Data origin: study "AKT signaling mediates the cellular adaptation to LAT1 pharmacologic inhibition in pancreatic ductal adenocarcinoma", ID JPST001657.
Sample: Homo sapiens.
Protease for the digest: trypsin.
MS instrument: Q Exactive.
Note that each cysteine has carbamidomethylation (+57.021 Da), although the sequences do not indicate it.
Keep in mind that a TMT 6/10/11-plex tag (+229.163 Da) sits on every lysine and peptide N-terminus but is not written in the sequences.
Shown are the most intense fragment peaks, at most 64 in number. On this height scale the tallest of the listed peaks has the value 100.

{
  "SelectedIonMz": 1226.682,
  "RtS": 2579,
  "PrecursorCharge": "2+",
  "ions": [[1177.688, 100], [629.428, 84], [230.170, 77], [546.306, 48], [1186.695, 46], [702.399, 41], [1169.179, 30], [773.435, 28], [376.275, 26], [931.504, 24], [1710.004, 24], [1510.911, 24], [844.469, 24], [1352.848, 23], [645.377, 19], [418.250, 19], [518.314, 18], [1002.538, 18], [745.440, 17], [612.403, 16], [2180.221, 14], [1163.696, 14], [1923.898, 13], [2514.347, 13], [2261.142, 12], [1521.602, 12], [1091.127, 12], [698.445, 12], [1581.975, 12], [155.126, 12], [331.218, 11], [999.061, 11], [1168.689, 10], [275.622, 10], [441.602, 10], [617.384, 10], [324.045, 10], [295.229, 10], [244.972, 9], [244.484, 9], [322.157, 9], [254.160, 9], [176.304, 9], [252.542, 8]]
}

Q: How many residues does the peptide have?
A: 17 residues in total.

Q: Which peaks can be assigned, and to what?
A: 376.275 y1; 629.428 y3; 331.218 b1; 418.250 b2; 546.306 b3; 645.377 b4; 702.399 b5; 773.435 b6; 844.469 b7; 931.504 b8; 1002.538 b9; 612.403 y3-NH3; 698.445 y4-H3PO4; 1352.848 y8-H3PO4; 1510.911 y10-H3PO4; 1710.004 y13-H3PO4; 518.314 a3; 617.384 a4; 745.440 a6; 1177.688 prec-H3PO4^2+; 254.160 int PR; 230.170 whole tag

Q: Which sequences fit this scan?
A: TSQVGAASAPAKES[+79.9663]PRK (confidence 99%)

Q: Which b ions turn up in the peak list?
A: b1, b2, b3, b4, b5, b6, b7, b8 and b9.

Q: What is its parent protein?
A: Treacle protein (TCOF1, Q13428), residues 368 to 384.